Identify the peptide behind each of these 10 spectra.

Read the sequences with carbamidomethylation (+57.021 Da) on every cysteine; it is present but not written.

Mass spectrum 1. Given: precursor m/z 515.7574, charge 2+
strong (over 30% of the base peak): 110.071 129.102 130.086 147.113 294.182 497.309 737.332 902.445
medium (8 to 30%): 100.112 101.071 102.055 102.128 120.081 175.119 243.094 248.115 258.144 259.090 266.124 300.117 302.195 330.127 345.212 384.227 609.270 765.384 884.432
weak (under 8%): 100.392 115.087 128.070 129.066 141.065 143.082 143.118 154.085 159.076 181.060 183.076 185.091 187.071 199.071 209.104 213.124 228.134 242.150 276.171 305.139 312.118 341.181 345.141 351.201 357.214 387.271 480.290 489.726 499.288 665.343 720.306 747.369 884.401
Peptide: GAHAREDFK [0.95]
Molecular formula: C44H67N15O14 | Explained intensity: 60% | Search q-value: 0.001 | Taxon: Danio rerio | Residues the ladder does not order: G1-A2, A4-D7
Matched peaks: 101.071 a2; 102.055 immonium E; 110.071 immonium H; 120.081 immonium F; 129.066 b2; 129.102 y1-H2O; 130.086 y1-NH3; 147.113 y1; 209.104 internal AH; 248.115 b3-H2O; 266.124 b3; 276.171 y2-H2O; 294.182 y2; 720.306 b7-NH3; 737.332 b7; 765.384 y6; 884.401 b8; 884.432 y7-H2O; 902.445 y7

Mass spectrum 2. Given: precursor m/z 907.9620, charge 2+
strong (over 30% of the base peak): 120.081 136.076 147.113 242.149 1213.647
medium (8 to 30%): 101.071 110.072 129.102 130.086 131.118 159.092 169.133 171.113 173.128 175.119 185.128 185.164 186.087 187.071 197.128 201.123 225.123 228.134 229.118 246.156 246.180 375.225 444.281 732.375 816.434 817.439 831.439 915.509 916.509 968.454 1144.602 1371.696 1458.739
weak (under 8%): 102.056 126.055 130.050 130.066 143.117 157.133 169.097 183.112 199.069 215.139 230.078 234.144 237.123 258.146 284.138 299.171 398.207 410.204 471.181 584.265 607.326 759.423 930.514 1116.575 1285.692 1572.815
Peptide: LGSGESAPWVVEDELVK [0.99]
Molecular formula: C81H127N19O28 | Explained intensity: 32% | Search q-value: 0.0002 | Taxon: Danio rerio | Residues the ladder does not order: L1-G2, G4-E5, S6-A7, P8-W9, E12-L15
Matched peaks: 102.056 immonium E; 129.102 y1-H2O; 130.086 y1-NH3; 143.117 a2; 147.113 y1; 159.092 immonium W; 171.113 b2; 246.180 y2; 258.146 b3; 584.265 b7-H2O; 607.326 y10²⁺; 732.375 y6; 831.439 y7; 930.514 y8; 1213.647 y10; 1371.696 y12

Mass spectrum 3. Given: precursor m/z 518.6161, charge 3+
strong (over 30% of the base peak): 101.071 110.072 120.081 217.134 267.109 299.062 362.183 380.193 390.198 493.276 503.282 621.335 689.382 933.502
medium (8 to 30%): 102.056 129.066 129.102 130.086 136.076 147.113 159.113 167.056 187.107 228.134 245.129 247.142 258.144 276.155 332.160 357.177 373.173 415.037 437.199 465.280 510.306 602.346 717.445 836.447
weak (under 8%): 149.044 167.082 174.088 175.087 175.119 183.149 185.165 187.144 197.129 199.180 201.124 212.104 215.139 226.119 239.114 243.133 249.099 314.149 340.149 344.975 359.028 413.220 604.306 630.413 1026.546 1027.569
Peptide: HELLQPFSVLNEK [0.99]
Molecular formula: C71H112N18O21 | Explained intensity: 81% | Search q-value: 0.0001 | Taxon: Danio rerio | Residues the ladder does not order: H1-E2
Matched peaks: 101.071 immonium Q; 102.056 immonium E; 110.072 immonium H; 120.081 immonium F; 129.102 y1-H2O; 130.086 y1-NH3; 147.113 y1; 159.113 internal SV-CO; 187.107 internal SV; 215.139 internal EL-CO; 217.134 internal PF-CO; 226.119 internal QP; 228.134 internal LN; 239.114 a2; 243.133 internal EL; 245.129 internal PF; 247.142 b4²⁺; 249.099 b2-H2O; 258.144 y2-H2O; 267.109 b2; 276.155 y2; 314.149 internal PFS-H2O; 332.160 internal PFS; 357.177 internal LNE; 362.183 b3-H2O; 373.173 y3-NH3; 380.193 b3; 390.198 y3; 465.280 a4; 493.276 b4; 503.282 y4; 602.346 y5; 604.306 b5-NH3; 621.335 b5; 689.382 y6; 836.447 y7; 933.502 y8

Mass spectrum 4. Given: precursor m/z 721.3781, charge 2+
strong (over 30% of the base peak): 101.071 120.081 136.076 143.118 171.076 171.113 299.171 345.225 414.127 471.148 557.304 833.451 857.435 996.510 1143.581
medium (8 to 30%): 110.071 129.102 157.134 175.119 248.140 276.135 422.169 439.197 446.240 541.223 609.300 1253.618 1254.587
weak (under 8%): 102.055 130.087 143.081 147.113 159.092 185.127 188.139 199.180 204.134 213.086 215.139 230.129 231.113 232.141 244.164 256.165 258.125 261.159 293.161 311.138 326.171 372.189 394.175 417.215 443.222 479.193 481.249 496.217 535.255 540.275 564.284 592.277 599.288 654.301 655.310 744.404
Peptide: GIQFYLYPDLGR [0.99]
Molecular formula: C69H100N16O18 | Explained intensity: 65% | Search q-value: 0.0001 | Taxon: Danio rerio | Residues the ladder does not order: G1-I2, L6-Y7, P8-D9
Matched peaks: 101.071 immonium Q; 120.081 immonium F; 136.076 immonium Y; 143.118 a2; 171.113 b2; 175.119 y1; 213.086 internal PD; 232.141 y2; 248.140 internal QF-CO; 276.135 internal QF; 299.171 b3; 311.138 internal FY; 326.171 internal PDL; 345.225 y3; 439.197 internal QFY; 443.222 y4-NH3; 446.240 b4; 540.275 y5-NH3; 557.304 y5; 592.277 b5-NH3; 609.300 b5; 833.451 y7; 996.510 y8; 1143.581 y9

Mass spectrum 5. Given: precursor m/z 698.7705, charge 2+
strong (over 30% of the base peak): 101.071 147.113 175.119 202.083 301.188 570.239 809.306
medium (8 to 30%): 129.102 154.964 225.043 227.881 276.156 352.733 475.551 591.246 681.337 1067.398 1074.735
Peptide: NSQEESEDSDEK [0.90]
Molecular formula: C52H81N15O30 | Explained intensity: 37% | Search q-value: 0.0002 | Taxon: Danio rerio | Residues the ladder does not order: N1-S2, S6-D10
Matched peaks: 101.071 immonium Q; 129.102 y1-H2O; 147.113 y1; 202.083 b2; 276.156 y2; 809.306 y7; 1067.398 y9

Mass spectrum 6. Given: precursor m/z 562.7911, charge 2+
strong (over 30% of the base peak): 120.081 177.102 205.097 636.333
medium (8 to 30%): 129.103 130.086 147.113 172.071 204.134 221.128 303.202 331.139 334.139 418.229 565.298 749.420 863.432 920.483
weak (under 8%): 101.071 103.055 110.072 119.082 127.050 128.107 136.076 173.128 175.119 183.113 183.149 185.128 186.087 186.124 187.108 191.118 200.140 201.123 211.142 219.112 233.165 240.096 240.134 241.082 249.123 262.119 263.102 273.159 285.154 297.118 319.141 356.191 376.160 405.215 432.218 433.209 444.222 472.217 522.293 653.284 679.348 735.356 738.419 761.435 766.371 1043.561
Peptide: GFGNIAFDVGK [0.99]
Molecular formula: C52H77N13O15 | Explained intensity: 73% | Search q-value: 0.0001 | Taxon: Danio rerio | Residues the ladder does not order: G1-F2
Matched peaks: 120.081 immonium F; 129.103 y1-H2O; 130.086 y1-NH3; 147.113 y1; 172.071 internal GN; 177.102 a2; 185.128 internal IA; 186.124 y2-H2O; 187.108 y2-NH3; 191.118 internal AF-CO; 204.134 y2; 205.097 b2; 219.112 internal AF; 262.119 b3; 263.102 internal FD; 285.154 internal GNI; 303.202 y3; 319.141 internal FGN; 334.139 internal AFD; 356.191 internal GNIA; 376.160 b4; 418.229 y4; 433.209 internal AFDV; 472.217 b5-NH3; 565.298 y5; 636.333 y6; 749.420 y7; 920.483 y9

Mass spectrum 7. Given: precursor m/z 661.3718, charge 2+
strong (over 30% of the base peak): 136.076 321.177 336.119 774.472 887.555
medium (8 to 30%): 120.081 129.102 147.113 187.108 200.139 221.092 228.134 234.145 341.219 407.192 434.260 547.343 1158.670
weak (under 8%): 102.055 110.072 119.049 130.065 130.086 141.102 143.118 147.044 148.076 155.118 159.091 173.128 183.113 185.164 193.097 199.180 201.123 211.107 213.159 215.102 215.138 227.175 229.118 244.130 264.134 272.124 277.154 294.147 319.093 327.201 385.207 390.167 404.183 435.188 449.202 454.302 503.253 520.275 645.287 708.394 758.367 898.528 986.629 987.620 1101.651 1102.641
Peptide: YGDVLNILISSK [0.99]
Molecular formula: C60H100N14O19 | Explained intensity: 87% | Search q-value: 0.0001 | Taxon: Danio rerio | Residues the ladder does not order: N6-I7
Matched peaks: 129.102 y1-H2O; 130.086 y1-NH3; 136.076 immonium Y; 147.113 y1; 173.128 internal IS-CO; 183.113 internal IS-H2O; 185.164 internal VL-CO; 187.108 internal DV-CO; 193.097 a2; 199.180 internal IL-CO; 200.139 internal LN-CO; 201.123 internal IS; 213.159 internal VL; 215.102 internal DV; 221.092 b2; 227.175 internal IL; 228.134 internal LN; 234.145 y2; 272.124 internal GDV; 321.177 y3; 327.201 internal VLN; 336.119 b3; 341.219 internal LNI; 385.207 internal GDVL; 407.192 a4; 434.260 y4; 435.188 b4; 454.302 internal LNIL; 547.343 y5; 645.287 b6-NH3; 758.367 b7-NH3; 774.472 y7; 887.555 y8; 986.629 y9; 1101.651 y10; 1158.670 y11

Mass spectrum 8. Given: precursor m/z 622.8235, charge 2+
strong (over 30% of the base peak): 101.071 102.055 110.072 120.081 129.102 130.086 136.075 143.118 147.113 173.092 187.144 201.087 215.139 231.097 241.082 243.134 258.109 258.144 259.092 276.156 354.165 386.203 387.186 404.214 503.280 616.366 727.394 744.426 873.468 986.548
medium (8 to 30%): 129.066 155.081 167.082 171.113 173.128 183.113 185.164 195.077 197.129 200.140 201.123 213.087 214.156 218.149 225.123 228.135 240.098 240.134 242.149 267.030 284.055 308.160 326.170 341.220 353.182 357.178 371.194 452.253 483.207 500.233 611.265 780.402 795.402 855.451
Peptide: EELEQLVQEK [0.99]
Molecular formula: C53H89N13O21 | Explained intensity: 68% | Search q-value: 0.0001 | Taxon: Danio rerio | Residues the ladder does not order: none
Matched peaks: 101.071 immonium Q; 102.055 a1; 129.102 y1-H2O; 130.086 y1-NH3; 147.113 y1; 200.140 internal VQ-CO; 214.156 internal QL-CO; 215.139 internal EL-CO; 225.123 internal EL-H2O; 228.135 internal VQ; 231.097 a2; 240.098 internal EQ-H2O; 241.082 b2-H2O; 242.149 internal QL; 243.134 internal EL; 258.109 internal EQ; 258.144 y2-H2O; 259.092 b2; 276.156 y2; 341.220 internal QLV; 353.182 internal LEQ-H2O; 354.165 b3-H2O; 357.178 internal VQE; 371.194 internal LEQ; 386.203 y3-H2O; 387.186 y3-NH3; 404.214 y3; 483.207 b4-H2O; 500.233 internal ELEQ; 503.280 y4; 611.265 b5-H2O; 616.366 y5; 727.394 y6-NH3; 744.426 y6; 855.451 y7-H2O; 873.468 y7; 986.548 y8

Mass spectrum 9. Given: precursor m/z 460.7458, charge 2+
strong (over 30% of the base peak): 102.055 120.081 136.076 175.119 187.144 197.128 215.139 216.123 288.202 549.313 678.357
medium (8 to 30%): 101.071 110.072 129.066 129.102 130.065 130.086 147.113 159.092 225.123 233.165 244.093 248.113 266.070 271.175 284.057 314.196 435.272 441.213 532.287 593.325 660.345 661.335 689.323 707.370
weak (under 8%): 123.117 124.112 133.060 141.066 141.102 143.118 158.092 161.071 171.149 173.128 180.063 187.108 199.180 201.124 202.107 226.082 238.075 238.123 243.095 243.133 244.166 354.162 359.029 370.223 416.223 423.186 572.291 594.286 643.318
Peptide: ELENFIR [0.99]
Molecular formula: C41H65N11O13 | Explained intensity: 46% | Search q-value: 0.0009 | Taxon: Danio rerio | Residues the ladder does not order: E1-L2
Matched peaks: 102.055 a1; 120.081 immonium F; 158.092 y1-NH3; 175.119 y1; 215.139 a2; 225.123 b2-H2O; 226.082 internal EN-H2O; 243.133 b2; 244.093 internal EN; 271.175 y2-NH3; 288.202 y2; 354.162 b3-H2O; 435.272 y3; 532.287 y4-NH3; 549.313 y4; 660.345 y5-H2O; 661.335 y5-NH3; 678.357 y5

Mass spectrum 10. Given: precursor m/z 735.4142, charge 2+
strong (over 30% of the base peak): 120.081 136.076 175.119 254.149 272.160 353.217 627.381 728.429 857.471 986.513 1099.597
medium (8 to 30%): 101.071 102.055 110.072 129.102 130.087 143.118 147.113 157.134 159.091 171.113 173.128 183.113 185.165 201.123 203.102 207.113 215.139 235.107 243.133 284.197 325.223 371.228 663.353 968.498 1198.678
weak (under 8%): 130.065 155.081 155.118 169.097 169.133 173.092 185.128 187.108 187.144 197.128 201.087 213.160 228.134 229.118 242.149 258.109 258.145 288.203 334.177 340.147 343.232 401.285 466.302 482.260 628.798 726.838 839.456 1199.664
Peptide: GLTVLEETPELLR [0.99]
Molecular formula: C65H112N16O22 | Explained intensity: 64% | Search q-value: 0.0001 | Taxon: Danio rerio | Residues the ladder does not order: G1-L2, P9-E10
Matched peaks: 102.055 immonium E; 143.118 a2; 171.113 b2; 173.128 internal TV-CO; 175.119 y1; 183.113 internal TV-H2O; 185.165 internal VL-CO; 187.144 internal LT-CO; 197.128 internal LT-H2O; 201.123 internal TV; 213.160 internal VL; 215.139 internal LT; 243.133 internal LE; 254.149 b3-H2O; 272.160 b3; 288.203 y2; 343.232 a4; 353.217 b4-H2O; 371.228 b4; 401.285 y3; 466.302 b5-H2O; 627.381 y5; 728.429 y6; 839.456 y7-H2O; 857.471 y7; 968.498 y8-H2O; 986.513 y8; 1099.597 y9

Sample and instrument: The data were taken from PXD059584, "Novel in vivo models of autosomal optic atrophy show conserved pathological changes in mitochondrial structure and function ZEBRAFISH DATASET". Sampled organism(s): Danio rerio. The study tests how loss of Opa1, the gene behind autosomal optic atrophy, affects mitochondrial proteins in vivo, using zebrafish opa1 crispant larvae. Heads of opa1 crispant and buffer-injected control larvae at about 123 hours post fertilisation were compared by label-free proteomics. The peptides come from proteins digested with trypsin. Acquisition was done on Q Exactive. Peaks come from MaxQuant's processed lists, in which most multiply charged fragments are given as 1+.